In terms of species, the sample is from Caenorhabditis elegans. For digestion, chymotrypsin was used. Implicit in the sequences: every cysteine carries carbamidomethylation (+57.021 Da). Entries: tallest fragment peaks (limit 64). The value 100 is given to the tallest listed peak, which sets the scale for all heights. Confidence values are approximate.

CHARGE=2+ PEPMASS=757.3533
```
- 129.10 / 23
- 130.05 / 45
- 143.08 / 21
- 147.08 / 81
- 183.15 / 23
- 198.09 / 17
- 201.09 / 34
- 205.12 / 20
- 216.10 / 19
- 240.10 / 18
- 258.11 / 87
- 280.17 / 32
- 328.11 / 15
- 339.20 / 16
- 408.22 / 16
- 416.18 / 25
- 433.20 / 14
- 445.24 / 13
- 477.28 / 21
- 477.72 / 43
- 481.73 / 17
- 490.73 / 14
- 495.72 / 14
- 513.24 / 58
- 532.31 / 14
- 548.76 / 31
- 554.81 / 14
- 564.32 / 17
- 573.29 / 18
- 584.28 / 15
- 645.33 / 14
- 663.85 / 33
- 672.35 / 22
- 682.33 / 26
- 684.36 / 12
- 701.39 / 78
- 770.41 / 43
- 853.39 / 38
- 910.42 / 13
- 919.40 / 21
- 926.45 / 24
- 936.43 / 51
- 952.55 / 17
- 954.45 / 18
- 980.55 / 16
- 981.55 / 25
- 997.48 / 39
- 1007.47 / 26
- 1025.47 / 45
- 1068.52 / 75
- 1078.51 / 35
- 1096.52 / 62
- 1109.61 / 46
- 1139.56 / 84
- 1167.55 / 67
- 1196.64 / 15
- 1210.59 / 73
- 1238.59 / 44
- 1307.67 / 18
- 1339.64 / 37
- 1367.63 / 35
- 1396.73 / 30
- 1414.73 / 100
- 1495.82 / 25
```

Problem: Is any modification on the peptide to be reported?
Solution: No.

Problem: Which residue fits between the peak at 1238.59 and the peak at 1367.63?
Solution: The observed gap, 129.04, agrees with the residue mass of glutamate (E), 129.04.

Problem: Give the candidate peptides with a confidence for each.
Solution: APRDNQGNTAAAAEQ
Estimated confidence: almost certain

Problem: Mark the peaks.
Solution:
130.05: y1-NH3
147.08: y1
258.11: y2-H2O
477.72: b9^2
513.24: b10^2
548.76: b11^2
584.28: b12^2
682.33: b6
853.39: b8
926.45: a9
936.43: b9-H2O
954.45: b9
997.48: a10
1007.47: b10-H2O
1025.47: b10
1068.52: a11
1078.51: b11-H2O
1096.52: b11
1139.56: a12
1167.55: b12
1210.59: a13
1238.59: b13
1339.64: a14
1367.63: b14

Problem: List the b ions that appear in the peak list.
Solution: b6, b8, b9, b10, b11, b12, b13 and b14.

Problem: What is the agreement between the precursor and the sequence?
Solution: Error +0.2 ppm vs. calculated m/z 757.3531.

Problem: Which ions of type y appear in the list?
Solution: y1.